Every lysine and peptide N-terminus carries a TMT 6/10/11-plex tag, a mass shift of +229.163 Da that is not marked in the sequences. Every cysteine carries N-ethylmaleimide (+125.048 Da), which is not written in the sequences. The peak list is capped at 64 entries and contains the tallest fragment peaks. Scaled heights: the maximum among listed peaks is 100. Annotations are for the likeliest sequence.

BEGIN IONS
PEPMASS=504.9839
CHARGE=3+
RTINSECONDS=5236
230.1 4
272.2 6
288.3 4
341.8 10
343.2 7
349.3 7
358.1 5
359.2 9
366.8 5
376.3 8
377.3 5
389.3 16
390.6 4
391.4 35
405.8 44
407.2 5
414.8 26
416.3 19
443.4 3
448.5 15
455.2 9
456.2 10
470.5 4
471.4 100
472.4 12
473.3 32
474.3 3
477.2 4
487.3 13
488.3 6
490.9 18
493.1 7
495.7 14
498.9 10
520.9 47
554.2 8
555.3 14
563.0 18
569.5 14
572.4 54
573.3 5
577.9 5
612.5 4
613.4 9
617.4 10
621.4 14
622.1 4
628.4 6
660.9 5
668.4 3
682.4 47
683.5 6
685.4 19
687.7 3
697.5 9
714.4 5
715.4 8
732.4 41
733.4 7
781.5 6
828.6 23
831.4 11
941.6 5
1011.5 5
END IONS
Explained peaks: 272.2 [y2 +PR], 359.2 [y3 +S], 473.3 [y4 +N], 572.4 [y5 +V], 685.4 [y6 +L], 443.4 [y8^2+ +SL], 628.4 [b4], 715.4 [b5 +S], 828.6 [b6 +L], 414.8 [b6^2+], 941.6 [b7 +L], 471.4 [b7^2+], 520.9 [b8^2+ +V], 621.4 [b10^2+ +NS], 455.2 [y4-18], 456.2 [y4-17], 555.3 [y5-17], 697.5 [b5-18], 405.8 [b6-18^2+], 474.3 [y4 isotope], 573.3 [y5 isotope]
Shortlist:
1. LSVVSLLVNSPR (confident)
Precursor mass error: +4.0 ppm
Intensity explained: 50%
Backbone bonds with an ion: 7 of 11
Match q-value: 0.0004

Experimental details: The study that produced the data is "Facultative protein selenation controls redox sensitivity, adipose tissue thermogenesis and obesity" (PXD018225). The material is from Mus musculus. The digest was prepared with trypsin. Fragmentation: CID; instrument: LTQ Orbitrap Velos. Fragment tolerance: 0.5 m/z.